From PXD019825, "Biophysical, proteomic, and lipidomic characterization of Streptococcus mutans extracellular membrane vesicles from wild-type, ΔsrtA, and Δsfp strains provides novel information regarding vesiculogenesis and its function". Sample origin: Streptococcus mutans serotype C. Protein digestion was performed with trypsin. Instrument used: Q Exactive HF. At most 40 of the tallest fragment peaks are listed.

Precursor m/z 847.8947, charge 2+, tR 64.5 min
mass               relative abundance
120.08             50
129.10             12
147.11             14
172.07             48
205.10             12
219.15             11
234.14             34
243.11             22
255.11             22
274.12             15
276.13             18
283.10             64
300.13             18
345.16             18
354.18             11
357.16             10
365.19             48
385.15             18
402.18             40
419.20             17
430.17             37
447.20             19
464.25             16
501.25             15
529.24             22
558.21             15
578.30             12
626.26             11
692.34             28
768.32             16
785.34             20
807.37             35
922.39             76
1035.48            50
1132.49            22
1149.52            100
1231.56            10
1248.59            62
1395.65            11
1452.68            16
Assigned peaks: 147.11 [y1 +K], 234.14 [y2 +S], 365.19 [y3 +M], 464.25 [y4 +V], 578.30 [y5 +N], 692.34 [y6 +N], 807.37 [y7 +D], 922.39 [y8 +D], 1035.48 [y9 +L], 1149.52 [y10 +N], 1248.59 [y11 +V], 1395.65 [y12 +F], 1452.68 [y13 +G], 172.07 [b2 +GN], 243.11 [b3 +A], 300.13 [b4 +G], 447.20 [b5 +F], 129.10 [y1-18], 1132.49 [y10-17], 1231.56 [y11-17], 283.10 [b4-17], 430.17 [b5-17], 529.24 [b6-17], 419.20 [a5], 205.10 [GF internal], 276.13 [AGF internal], 120.08 [immonium F]
Candidates, best first:
1) GNAGFVNLDDNNVMSK	firm
Modifications: none | Molecular formula: C70H111N21O26S | Calculated mass: 1693.7730 Da | Mass error: +1.1 ppm | Bonds covered: 14 of 15 | From protein: Maltose/maltodextrin ABC transporter, sugar-binding protein MalX (malX, Q8DT28) | Protein positions: 225-240 | Stretches of unproven order: G1-N2